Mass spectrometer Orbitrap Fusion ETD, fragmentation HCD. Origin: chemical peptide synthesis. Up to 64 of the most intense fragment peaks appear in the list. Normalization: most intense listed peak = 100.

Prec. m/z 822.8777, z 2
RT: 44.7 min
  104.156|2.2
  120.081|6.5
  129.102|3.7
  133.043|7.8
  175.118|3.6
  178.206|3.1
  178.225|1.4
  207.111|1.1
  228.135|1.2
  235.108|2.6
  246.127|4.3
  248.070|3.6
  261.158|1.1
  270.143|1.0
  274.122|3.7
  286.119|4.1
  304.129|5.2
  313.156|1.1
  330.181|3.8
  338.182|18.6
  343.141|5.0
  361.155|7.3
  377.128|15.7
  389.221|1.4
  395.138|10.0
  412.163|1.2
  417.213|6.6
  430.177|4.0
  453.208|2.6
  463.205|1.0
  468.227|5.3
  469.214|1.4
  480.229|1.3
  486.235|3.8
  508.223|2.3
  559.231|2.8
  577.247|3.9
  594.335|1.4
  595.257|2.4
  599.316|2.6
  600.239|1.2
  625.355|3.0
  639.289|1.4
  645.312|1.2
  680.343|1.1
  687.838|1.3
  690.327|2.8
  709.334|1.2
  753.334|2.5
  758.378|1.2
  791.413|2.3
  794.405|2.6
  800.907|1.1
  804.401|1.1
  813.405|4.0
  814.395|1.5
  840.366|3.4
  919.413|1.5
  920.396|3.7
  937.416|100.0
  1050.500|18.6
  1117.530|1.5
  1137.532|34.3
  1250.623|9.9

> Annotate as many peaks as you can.
120.081  immonium F
133.043  immonium C(cam)
175.118  y1
207.111  a2
235.108  b2
246.127  int(C(+57.02)L-CO)
248.070  int(SC(+57.02))
274.122  int(C(+57.02)L)
338.182  y2
343.141  int(SC(+57.02)L-H2O)
361.155  int(SC(+57.02)L)
377.128  b3-H2O
395.138  b3
453.208  y3
469.214  y7(2+)
480.229  a4
508.223  b4
577.247  b5-H2O
595.257  b5
600.239  int(PSNWD)
639.289  y4
690.327  b6-H2O
753.334  y5
840.366  y6
919.413  y7-H2O
920.396  y7-NH3
937.416  y7
1050.500  y8
1137.532  y9
1250.623  y10

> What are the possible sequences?
1) FSC(+57.02)LSLPSNWDYR, probability 0.99

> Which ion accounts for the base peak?
The peak at m/z 937.416 is y7: the last 7 residues (PSNWDYR), charge 1+.

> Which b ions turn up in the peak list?
b2, b3, b4 and b5.

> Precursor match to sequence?
We calculate m/z 822.8774, so the error is +0.4 ppm.